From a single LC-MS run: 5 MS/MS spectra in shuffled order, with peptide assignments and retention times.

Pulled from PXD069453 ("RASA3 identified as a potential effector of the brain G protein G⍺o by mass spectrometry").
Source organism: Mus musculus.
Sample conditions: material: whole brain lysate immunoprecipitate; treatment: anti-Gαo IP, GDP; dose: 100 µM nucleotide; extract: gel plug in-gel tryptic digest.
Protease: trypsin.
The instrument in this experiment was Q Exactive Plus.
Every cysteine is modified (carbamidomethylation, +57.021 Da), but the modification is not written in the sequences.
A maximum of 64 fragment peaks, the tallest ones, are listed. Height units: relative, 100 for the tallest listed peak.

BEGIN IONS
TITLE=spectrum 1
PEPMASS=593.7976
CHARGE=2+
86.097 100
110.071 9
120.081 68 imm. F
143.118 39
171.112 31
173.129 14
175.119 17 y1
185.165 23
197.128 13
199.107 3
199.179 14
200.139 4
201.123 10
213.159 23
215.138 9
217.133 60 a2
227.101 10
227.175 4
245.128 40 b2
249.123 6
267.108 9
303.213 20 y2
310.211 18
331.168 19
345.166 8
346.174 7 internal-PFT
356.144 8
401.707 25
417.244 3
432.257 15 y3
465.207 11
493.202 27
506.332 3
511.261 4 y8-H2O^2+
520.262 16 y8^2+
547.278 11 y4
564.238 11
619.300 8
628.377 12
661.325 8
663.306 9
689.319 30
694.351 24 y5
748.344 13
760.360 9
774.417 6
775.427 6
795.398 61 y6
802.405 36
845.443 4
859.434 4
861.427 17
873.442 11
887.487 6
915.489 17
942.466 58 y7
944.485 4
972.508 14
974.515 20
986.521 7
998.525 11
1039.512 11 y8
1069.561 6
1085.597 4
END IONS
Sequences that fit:
  FPFTFDEKR, 0.99
RT: 97.8 min

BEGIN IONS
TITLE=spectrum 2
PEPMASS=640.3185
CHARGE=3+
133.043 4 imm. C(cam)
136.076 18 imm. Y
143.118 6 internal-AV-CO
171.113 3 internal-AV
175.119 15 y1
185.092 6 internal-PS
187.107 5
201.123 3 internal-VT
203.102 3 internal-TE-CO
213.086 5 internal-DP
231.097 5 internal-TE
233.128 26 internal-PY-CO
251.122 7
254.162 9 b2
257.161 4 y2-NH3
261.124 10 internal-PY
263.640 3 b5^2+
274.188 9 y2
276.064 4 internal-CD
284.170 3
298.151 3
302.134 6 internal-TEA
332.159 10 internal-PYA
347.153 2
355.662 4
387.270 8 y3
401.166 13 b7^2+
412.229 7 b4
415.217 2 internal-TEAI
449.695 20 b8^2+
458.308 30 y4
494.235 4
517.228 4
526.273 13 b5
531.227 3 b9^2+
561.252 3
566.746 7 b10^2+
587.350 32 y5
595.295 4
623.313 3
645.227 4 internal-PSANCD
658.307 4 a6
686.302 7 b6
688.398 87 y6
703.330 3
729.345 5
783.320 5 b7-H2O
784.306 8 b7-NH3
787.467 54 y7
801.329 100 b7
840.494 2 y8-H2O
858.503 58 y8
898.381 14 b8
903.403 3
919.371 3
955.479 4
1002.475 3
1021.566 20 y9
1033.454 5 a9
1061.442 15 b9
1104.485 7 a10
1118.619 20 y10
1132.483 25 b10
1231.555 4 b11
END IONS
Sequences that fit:
  RPSANCDPYAVTEAIVR, 0.99
RT: 95.6 min

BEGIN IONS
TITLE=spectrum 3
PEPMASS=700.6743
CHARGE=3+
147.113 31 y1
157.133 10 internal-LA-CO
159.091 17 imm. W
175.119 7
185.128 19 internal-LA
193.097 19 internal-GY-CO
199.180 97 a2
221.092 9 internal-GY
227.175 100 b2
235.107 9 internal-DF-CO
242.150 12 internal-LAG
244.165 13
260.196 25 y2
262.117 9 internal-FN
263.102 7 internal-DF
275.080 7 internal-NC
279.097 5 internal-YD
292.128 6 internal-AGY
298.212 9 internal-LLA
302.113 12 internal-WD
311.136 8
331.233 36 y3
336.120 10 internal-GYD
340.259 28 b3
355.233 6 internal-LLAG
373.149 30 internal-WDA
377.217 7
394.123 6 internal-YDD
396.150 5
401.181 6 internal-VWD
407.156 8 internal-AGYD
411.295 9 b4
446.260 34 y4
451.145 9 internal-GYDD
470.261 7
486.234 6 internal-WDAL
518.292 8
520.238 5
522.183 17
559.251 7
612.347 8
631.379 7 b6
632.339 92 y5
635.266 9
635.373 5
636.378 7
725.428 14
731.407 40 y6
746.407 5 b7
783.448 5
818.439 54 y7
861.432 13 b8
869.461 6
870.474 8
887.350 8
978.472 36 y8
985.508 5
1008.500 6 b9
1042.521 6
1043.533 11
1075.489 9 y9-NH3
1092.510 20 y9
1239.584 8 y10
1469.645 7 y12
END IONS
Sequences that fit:
  LLLAGYDDFNCSVWDALK, 0.99
RT: 160.5 min

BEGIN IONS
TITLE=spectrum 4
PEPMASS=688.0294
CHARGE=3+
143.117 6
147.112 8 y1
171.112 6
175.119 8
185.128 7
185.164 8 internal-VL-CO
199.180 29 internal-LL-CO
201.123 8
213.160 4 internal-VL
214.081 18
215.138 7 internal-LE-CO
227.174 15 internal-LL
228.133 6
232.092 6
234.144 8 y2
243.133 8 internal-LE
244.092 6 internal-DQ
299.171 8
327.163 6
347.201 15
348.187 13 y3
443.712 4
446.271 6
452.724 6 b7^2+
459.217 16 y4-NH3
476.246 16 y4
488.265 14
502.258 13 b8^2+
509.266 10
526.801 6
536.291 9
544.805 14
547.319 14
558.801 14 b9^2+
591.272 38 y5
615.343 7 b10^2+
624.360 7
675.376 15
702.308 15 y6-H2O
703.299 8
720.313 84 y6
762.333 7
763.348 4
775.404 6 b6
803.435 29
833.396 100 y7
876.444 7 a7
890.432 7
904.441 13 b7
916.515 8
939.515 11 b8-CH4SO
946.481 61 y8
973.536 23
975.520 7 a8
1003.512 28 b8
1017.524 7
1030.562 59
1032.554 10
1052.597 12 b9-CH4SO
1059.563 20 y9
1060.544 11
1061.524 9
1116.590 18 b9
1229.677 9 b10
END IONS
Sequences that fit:
  IKKM[+15.9949]EEEVLLLEDQNSK, 0.99
RT: 73.8 min

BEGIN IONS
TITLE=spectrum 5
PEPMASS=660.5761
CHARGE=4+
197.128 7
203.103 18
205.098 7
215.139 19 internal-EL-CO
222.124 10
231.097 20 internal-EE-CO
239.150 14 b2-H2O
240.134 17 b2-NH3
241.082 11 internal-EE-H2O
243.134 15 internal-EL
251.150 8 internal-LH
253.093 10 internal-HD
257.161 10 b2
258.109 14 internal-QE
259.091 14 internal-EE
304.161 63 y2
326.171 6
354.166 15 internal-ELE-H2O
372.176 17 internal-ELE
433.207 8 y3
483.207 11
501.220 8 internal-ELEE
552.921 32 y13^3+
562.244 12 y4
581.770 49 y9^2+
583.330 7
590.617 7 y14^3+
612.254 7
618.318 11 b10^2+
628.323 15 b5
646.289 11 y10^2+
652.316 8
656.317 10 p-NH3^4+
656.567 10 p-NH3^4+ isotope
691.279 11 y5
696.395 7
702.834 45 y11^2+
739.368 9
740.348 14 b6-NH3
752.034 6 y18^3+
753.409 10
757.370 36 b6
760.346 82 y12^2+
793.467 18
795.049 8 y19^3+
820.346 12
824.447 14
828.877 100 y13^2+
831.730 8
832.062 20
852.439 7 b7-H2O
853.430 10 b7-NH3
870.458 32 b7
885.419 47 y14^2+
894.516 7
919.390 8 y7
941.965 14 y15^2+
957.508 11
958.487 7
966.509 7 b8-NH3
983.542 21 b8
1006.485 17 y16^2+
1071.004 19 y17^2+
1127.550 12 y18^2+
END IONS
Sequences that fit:
  KQELEEILHDLESRVEEEEER, 0.99
RT: 155.8 min